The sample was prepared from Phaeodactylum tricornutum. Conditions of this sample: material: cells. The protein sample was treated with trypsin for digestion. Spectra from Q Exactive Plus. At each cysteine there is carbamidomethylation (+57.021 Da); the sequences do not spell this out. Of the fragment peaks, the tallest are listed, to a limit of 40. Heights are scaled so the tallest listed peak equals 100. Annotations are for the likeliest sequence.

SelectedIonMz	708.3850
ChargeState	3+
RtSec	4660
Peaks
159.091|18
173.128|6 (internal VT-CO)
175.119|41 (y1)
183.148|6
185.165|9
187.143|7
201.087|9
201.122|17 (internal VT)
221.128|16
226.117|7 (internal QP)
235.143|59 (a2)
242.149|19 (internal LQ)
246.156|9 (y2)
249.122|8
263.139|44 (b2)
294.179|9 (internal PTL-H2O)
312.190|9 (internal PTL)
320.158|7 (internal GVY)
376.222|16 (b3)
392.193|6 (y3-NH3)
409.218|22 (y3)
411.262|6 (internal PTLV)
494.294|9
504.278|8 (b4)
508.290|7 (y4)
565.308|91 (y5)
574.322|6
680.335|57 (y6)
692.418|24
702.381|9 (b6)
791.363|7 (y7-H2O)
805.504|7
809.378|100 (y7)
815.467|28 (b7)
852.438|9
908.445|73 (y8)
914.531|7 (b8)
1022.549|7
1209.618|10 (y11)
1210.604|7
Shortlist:
* YVLQPTLVTSLVEDGVYAR (confident)
PTMs: none
Elemental formula: C97H155N23O30
Calculated monoisotopic mass: 2122.1310 Da
Precursor error: +1.0 ppm
Matched intensity: 83%
Bonds covered: 14 of 18
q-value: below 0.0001
Protein: RCC1-like domain-containing protein (PTTT1_LOCUS22783, A0A8J9T5N1)
Organism: Phaeodactylum tricornutum